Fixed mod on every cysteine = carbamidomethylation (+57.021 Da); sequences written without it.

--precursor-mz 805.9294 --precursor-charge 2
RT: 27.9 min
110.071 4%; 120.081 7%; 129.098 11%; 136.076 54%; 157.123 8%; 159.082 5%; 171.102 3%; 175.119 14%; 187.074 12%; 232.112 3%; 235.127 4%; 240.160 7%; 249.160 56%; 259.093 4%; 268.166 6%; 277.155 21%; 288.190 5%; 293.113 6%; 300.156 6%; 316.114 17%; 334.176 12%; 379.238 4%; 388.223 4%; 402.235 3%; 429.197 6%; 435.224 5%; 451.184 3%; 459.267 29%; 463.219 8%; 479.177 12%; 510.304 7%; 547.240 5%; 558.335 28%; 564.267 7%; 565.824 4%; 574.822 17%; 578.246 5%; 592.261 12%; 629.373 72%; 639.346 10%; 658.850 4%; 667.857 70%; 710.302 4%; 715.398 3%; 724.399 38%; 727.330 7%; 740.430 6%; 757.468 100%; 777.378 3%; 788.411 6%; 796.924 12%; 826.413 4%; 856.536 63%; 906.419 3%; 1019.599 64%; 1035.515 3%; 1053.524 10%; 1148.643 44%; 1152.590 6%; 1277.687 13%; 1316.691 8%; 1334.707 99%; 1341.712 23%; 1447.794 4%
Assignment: YLGEEYVKAVGNLR
Probability correct: 99%
Molecular formula: C73H115N19O22
Matched intensity: 86%
Backbone bonds with an ion: 11 of 13
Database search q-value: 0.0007
From protein: Serotransferrin (TF, P02787)
Location: 669-682
Precursor neutral mass: 1609.844 Da
Peak identities: 136.076 imm Y; 175.119 y1; 249.160 a2; 259.093 int(EE); 277.155 b2; 293.113 int(EY); 300.156 int(LGE); 316.114 int(GEE); 334.176 b3; 379.238 y7(2+); 429.197 int(LGEE); 435.224 a4; 459.267 y4; 463.219 b4; 479.177 int(GEEY); 510.304 y9(2+); 558.335 y5; 564.267 a5; 565.824 y10-H2O(2+); 574.822 y10(2+); 592.261 b5; 629.373 y6; 639.346 y11(2+); 658.850 y12-H2O(2+); 667.857 y12(2+); 715.398 y13-H2O(2+); 724.399 y13(2+); 757.468 y7; 796.924 prec-H2O(2+); 856.536 y8; 1019.599 y9; 1035.515 b9-H2O; 1053.524 b9; 1148.643 y10; 1152.590 b10; 1277.687 y11; 1316.691 y12-H2O; 1334.707 y12; 1447.794 y13

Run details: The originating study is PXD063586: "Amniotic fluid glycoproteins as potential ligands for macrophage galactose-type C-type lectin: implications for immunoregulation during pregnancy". Sample from Homo sapiens. The sample: material: amniotic fluid. Proteolysis: trypsin. Instrument for these spectra: Orbitrap Exploris 480.